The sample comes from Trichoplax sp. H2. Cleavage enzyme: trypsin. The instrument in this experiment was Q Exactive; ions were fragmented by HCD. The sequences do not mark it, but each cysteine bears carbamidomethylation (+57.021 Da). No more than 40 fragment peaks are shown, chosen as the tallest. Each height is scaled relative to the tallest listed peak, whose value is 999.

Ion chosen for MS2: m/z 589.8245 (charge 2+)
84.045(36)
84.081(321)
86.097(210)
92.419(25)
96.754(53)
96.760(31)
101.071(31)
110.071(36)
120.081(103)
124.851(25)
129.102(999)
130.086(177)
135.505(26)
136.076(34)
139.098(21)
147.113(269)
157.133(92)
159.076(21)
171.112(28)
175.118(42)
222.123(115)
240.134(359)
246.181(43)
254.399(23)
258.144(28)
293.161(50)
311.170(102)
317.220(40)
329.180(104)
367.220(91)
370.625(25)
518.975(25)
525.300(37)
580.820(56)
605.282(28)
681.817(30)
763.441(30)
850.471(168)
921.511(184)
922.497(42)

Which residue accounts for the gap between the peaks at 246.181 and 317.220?
Spacing 71.039 -> alanine (A), residue mass 71.037.

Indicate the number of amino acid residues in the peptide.
11 amino acid residues.

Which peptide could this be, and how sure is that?
EKASGEIFAVK (confidence 0.99)

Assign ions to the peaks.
[(84.045, "imm. E-H2O"), (84.081, "imm. K-NH3"), (86.097, "imm. L/I"), (120.081, "imm. F"), (129.102, "y1-H2O"), (130.086, "y1-NH3"), (147.113, "y1"), (159.076, "internal-AS"), (171.112, "internal-AV"), (240.134, "b2-H2O"), (246.181, "y2"), (258.144, "b2"), (311.170, "b3-H2O"), (317.220, "y3"), (329.180, "b3"), (525.300, "y10++"), (580.820, "parent-H2O++"), (763.441, "y7"), (850.471, "y8"), (921.511, "y9")]